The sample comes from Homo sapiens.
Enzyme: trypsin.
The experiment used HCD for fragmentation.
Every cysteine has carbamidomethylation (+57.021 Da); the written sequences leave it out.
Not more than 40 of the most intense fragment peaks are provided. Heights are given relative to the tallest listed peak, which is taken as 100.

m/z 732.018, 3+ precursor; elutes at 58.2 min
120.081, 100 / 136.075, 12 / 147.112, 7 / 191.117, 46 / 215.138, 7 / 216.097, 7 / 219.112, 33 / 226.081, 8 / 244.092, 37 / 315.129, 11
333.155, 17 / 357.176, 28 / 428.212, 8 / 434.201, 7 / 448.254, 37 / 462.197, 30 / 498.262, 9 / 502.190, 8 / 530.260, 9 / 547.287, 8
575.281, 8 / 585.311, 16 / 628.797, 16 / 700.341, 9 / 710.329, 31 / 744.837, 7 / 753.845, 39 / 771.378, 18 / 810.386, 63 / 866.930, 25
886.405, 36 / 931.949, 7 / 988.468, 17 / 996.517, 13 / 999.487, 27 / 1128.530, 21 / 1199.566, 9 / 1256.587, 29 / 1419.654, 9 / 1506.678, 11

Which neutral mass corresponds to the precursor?
A neutral mass of 2193.032 Da follows from (m/z − 1.00728) × 3.

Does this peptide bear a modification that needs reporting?
Yes, the peptide is modified: deamidation on Q4.

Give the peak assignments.
147.11: y1+
448.25: y4+
585.31: y5+
700.34: y6+
771.38: y7+
886.41: y8+
999.49: y9+
1128.53: y10+
1199.57: y11+
1256.59: y12+
628.80: y12++
1419.65: y13+
710.33: y13++
1506.68: y14+
753.85: y14++
810.39: y15++
866.93: y16++
988.47: y18++
219.11: b2+
333.16: b3+
462.20: b4+
575.28: b5+
744.84: y14-H2O++
191.12: a2+
434.20: a4+
547.29: a5+
216.10: int. NQ[Deamidated]-CO
244.09: int. NQ[Deamidated]
315.13: int. ANQ[Deamidated]
357.18: int. NQ[Deamidated]I
428.21: int. ANQ[Deamidated]I
120.08: imm F
136.08: imm Y

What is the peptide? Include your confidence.
FANQ[Deamidated]ILSYGAELDADHPGFK
Certainty: highly likely, 90%
Could also be: FAN[Deamidated]QILSYGAELDADHPGFK - less likely, 5%

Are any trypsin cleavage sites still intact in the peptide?
None were missed.

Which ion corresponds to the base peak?
m/z 120.081 is imm F: the immonium ion of phenylalanine.